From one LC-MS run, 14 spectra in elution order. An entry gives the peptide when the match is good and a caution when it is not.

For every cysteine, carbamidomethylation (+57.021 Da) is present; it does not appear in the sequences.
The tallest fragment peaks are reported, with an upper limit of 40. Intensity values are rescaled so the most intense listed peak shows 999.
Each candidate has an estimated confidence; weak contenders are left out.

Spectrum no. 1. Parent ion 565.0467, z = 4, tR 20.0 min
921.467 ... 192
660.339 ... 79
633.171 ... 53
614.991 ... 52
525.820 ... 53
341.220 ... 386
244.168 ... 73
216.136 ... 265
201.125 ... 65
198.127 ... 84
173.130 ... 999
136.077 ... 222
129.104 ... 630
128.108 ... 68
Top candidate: SISKPEGTPRGPQVYTM[Oxidation]APPK
Match probability: 90%
Competing matches: n/a
Mass error: +0.2 ppm
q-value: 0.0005
Assigned peaks:
921.467 ... 192 y(17)++
660.339 ... 79 y(6)+
633.171 ... 53 ?
614.991 ... 52 ?
525.820 ... 53 ?
341.220 ... 386 y(3)+
244.168 ... 73 y(2)+
216.136 ... 265 internal-SK
201.125 ... 65 b(2)+
198.127 ... 84 internal-SK-H2O
173.130 ... 999 a(2)+
136.077 ... 222 immonium Y
129.104 ... 630 y(1)-H2O+
128.108 ... 68 ?

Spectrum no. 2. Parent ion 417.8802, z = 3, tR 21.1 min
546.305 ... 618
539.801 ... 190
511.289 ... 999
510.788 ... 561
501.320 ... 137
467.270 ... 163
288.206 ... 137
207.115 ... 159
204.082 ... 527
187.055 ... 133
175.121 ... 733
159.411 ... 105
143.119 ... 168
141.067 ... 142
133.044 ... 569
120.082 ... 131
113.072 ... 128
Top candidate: CASFRENVLR
Match probability: 99%
Competing matches: n/a
Mass error: -0.2 ppm
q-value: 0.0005
Assigned peaks:
546.305 ... 618 y(9)++
539.801 ... 190 ?
511.289 ... 999 ?
510.788 ... 561 y(8)++
501.320 ... 137 y(4)+
467.270 ... 163 y(7)++
288.206 ... 137 y(2)+
207.115 ... 159 ?
204.082 ... 527 a(2)+
187.055 ... 133 ?
175.121 ... 733 y(1)+
159.411 ... 105 ?
143.119 ... 168 ?
141.067 ... 142 ?
133.044 ... 569 a(1)+
120.082 ... 131 immonium F
113.072 ... 128 ?

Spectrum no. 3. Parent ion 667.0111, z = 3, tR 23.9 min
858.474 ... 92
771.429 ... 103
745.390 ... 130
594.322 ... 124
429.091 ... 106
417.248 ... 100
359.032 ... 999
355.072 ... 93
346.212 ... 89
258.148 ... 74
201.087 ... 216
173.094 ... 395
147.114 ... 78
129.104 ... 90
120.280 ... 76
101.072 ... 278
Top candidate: AEQESARQLQLAQEAAQK
Match probability: 90%
Competing matches: n/a
Mass error: -0.8 ppm
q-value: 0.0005
Assigned peaks:
858.474 ... 92 y(8)+
771.429 ... 103 y(14)++
745.390 ... 130 y(7)+
594.322 ... 124 ?
429.091 ... 106 ?
417.248 ... 100 y(4)+
359.032 ... 999 ?
355.072 ... 93 ?
346.212 ... 89 y(3)+
258.148 ... 74 y(2)-NH3+
201.087 ... 216 b(2)+
173.094 ... 395 a(2)+
147.114 ... 78 y(1)+
129.104 ... 90 y(1)-H2O+
120.280 ... 76 ?
101.072 ... 278 immonium Q

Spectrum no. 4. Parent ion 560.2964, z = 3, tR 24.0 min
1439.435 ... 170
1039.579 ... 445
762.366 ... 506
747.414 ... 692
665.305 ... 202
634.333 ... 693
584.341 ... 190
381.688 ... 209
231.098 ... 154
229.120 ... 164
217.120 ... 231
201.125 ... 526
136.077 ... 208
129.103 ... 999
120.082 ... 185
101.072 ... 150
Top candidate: RSGVAYIVAPSGSTADK
Match probability: 90%
Competing matches: n/a
Mass error: -0.7 ppm
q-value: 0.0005
Assigned peaks:
1439.435 ... 170 ?
1039.579 ... 445 ?
762.366 ... 506 y(8)+
747.414 ... 692 b(7)+
665.305 ... 202 y(7)+
634.333 ... 693 b(6)+
584.341 ... 190 ?
381.688 ... 209 y(8)++
231.098 ... 154 ?
229.120 ... 164 ?
217.120 ... 231 ?
201.125 ... 526 ?
136.077 ... 208 immonium Y
129.103 ... 999 y(1)-H2O+
120.082 ... 185 ?
101.072 ... 150 ?

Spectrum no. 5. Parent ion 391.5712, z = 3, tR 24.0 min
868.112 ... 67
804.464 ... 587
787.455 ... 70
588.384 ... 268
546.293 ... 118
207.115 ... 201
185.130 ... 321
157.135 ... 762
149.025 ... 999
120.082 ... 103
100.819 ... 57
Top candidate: LAAISEATRLK
Match probability: 90%
Competing matches: n/a
Mass error: -0.6 ppm
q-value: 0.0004
Assigned peaks:
868.112 ... 67 ?
804.464 ... 587 y(7)+
787.455 ... 70 ?
588.384 ... 268 y(5)+
546.293 ... 118 ?
207.115 ... 201 ?
185.130 ... 321 b(2)+
157.135 ... 762 a(2)+
149.025 ... 999 ?
120.082 ... 103 ?
100.819 ... 57 ?

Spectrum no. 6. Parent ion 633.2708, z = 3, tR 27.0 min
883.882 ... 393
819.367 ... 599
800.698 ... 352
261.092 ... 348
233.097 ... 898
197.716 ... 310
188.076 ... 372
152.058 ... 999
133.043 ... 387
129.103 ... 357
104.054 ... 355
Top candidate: MEGSCPARWNIDSSCK
Match probability: 60%
Competing matches: n/a
Assigned peaks:
883.882 ... 393 y(15)++
819.367 ... 599 y(14)++
800.698 ... 352 ?
261.092 ... 348 b(2)+
233.097 ... 898 a(2)+
197.716 ... 310 ?
188.076 ... 372 ?
152.058 ... 999 ?
133.043 ... 387 immonium C(cam)
129.103 ... 357 y(1)-H2O+
104.054 ... 355 immonium M

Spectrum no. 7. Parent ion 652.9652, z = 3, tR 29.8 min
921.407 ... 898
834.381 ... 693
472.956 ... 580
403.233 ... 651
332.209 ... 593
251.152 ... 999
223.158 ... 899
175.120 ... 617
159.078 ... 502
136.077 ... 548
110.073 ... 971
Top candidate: SATLSSTESTASGMQDEVR
Match probability: 90%
Competing matches: n/a
Mass error: -0.2 ppm
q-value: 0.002
Assigned peaks:
921.407 ... 898 y(8)+
834.381 ... 693 y(7)+
472.956 ... 580 ?
403.233 ... 651 y(3)+
332.209 ... 593 ?
251.152 ... 999 ?
223.158 ... 899 ?
175.120 ... 617 y(1)+
159.078 ... 502 b(2)+
136.077 ... 548 ?
110.073 ... 971 ?

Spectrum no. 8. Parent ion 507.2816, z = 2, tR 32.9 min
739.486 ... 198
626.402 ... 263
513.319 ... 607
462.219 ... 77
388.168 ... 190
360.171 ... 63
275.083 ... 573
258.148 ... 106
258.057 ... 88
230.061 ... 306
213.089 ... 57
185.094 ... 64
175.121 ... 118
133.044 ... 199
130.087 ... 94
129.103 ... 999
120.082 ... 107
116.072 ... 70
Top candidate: LGCGLGPLAR
Match probability: 90%
Competing matches: n/a
Mass error: -0.1 ppm
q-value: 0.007
Assigned peaks:
739.486 ... 198 ?
626.402 ... 263 y(6)+
513.319 ... 607 y(5)+
462.219 ... 77 ?
388.168 ... 190 b(4)+
360.171 ... 63 a(4)+
275.083 ... 573 internal-GCG
258.148 ... 106 ?
258.057 ... 88 ?
230.061 ... 306 ?
213.089 ... 57 ?
185.094 ... 64 ?
175.121 ... 118 y(1)+
133.044 ... 199 immonium C(cam)
130.087 ... 94 ?
129.103 ... 999 ?
120.082 ... 107 ?
116.072 ... 70 ?

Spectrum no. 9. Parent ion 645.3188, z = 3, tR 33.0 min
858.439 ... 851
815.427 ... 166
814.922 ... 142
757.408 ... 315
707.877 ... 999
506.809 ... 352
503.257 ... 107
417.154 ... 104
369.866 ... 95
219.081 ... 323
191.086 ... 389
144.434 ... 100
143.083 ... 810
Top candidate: SMSDVSAEDVQNLRQVR
Match probability: 90%
Competing matches: n/a
Mass error: +1.2 ppm
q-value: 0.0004
Assigned peaks:
858.439 ... 851 y(15)++
815.427 ... 166 y(14)++ 13C
814.922 ... 142 y(14)++
757.408 ... 315 y(13)++
707.877 ... 999 y(12)++
506.809 ... 352 y(8)++
503.257 ... 107 ?
417.154 ... 104 ?
369.866 ... 95 ?
219.081 ... 323 b(2)+
191.086 ... 389 a(2)+
144.434 ... 100 ?
143.083 ... 810 ?

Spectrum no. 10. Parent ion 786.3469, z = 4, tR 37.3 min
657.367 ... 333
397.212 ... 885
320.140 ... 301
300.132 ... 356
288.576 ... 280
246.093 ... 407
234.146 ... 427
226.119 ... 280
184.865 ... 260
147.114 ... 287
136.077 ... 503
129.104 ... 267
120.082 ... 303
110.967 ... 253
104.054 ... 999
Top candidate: MNGQPQENYKNTPPTM[Oxidation]DTDGSYFLYSK
Match probability: 55%
Competing matches: n/a
Assigned peaks:
657.367 ... 333 y(5)+
397.212 ... 885 y(3)+
320.140 ... 301 ?
300.132 ... 356 internal-NGQ
288.576 ... 280 ?
246.093 ... 407 b(2)+
234.146 ... 427 y(2)+
226.119 ... 280 internal-QP
184.865 ... 260 ?
147.114 ... 287 y(1)+
136.077 ... 503 immonium Y
129.104 ... 267 y(1)-H2O+
120.082 ... 303 immonium F
110.967 ... 253 ?
104.054 ... 999 immonium M

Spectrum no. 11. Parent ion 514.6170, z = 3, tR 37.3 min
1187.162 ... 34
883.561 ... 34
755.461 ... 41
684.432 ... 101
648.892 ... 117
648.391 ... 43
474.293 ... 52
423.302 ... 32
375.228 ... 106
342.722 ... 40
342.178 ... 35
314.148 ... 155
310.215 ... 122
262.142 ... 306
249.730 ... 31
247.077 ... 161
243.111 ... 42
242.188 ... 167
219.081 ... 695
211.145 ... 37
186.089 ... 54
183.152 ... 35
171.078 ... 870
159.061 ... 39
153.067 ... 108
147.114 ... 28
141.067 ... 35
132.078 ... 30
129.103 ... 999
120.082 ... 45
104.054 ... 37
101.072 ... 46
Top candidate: DMANQVKAPLVLKD
Match probability: 99%
Competing matches: n/a
Mass error: +0.6 ppm
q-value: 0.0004
Assigned peaks:
1187.162 ... 34 ?
883.561 ... 34 y(8)+
755.461 ... 41 y(7)+
684.432 ... 101 y(6)+
648.892 ... 117 ?
648.391 ... 43 y(12)++
474.293 ... 52 y(4)+
423.302 ... 32 internal-PLVL
375.228 ... 106 y(3)+
342.722 ... 40 y(6)++
342.178 ... 35 internal-NQV
314.148 ... 155 internal-ANQ
310.215 ... 122 internal-PLV
262.142 ... 306 y(2)+
249.730 ... 31 ?
247.077 ... 161 b(2)+
243.111 ... 42 ?
242.188 ... 167 ?
219.081 ... 695 a(2)+
211.145 ... 37 ?
186.089 ... 54 ?
183.152 ... 35 ?
171.078 ... 870 ?
159.061 ... 39 ?
153.067 ... 108 ?
147.114 ... 28 ?
141.067 ... 35 ?
132.078 ... 30 ?
129.103 ... 999 ?
120.082 ... 45 ?
104.054 ... 37 immonium M
101.072 ... 46 immonium Q

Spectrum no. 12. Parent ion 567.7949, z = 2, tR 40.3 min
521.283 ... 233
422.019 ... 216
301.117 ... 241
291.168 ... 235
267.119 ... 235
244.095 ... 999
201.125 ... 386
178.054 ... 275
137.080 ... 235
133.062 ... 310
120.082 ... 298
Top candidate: DQGLSIMVSGK
Match probability: 90%
Competing matches: n/a
Mass error: +0.2 ppm
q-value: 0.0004
Assigned peaks:
521.283 ... 233 y(5)+
422.019 ... 216 ?
301.117 ... 241 b(3)+
291.168 ... 235 y(3)+
267.119 ... 235 ?
244.095 ... 999 b(2)+
201.125 ... 386 internal-LS
178.054 ... 275 ?
137.080 ... 235 ?
133.062 ... 310 ?
120.082 ... 298 ?

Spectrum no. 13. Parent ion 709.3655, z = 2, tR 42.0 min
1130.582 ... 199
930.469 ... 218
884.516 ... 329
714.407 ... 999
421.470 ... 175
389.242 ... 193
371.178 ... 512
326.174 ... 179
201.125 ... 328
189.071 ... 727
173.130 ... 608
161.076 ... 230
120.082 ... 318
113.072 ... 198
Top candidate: GMVTVTDPDLIEK
Match probability: 90%
Competing matches: n/a
Mass error: -0.4 ppm
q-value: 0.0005
Assigned peaks:
1130.582 ... 199 y(10)+
930.469 ... 218 y(8)+
884.516 ... 329 ?
714.407 ... 999 y(6)+
421.470 ... 175 ?
389.242 ... 193 y(3)+
371.178 ... 512 b(4)-H2O+
326.174 ... 179 internal-PDL
201.125 ... 328 internal-VT
189.071 ... 727 b(2)+
173.130 ... 608 internal-VT-CO
161.076 ... 230 a(2)+
120.082 ... 318 ?
113.072 ... 198 ?

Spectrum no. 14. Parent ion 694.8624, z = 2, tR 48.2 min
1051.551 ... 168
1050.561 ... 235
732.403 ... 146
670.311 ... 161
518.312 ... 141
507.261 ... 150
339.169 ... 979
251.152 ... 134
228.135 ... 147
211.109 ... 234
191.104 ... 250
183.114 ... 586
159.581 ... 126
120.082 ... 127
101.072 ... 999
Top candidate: [Gln->pyro-Glu]-QVQPAVLHVDQTA
Match probability: 90%
Competing matches: n/a
Mass error: +0.5 ppm
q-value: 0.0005
Assigned peaks:
1051.551 ... 168 ?
1050.561 ... 235 y(10)+
732.403 ... 146 ?
670.311 ... 161 y(6)+
518.312 ... 141 internal-PAVLH
507.261 ... 150 b(5)+
339.169 ... 979 b(3)+
251.152 ... 134 internal-LH
228.135 ... 147 internal-VQ
211.109 ... 234 b(2)+
191.104 ... 250 y(2)+
183.114 ... 586 a(2)+
159.581 ... 126 ?
120.082 ... 127 ?
101.072 ... 999 immonium Q

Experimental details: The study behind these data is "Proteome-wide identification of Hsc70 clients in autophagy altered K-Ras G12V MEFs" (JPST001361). The sample was sourced from Mus musculus. The study identifies proteins bound to the chaperone Hsc70 in mouse embryonic fibroblasts carrying oncogenic K-Ras G12V, in cells with altered autophagy. Hsc70 complexes were co-immunoprecipitated and analysed by quantitative nano-LC-MS/MS. Four sample groups were each run in triplicate. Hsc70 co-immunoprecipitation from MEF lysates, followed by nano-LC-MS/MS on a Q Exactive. Conditions of this sample: strain: mouse embryonic fibroblasts, K-Ras G12V; material: cells; extract: Hsc70 co-immunoprecipitation. Digestion: trypsin. Instrument: Q Exactive.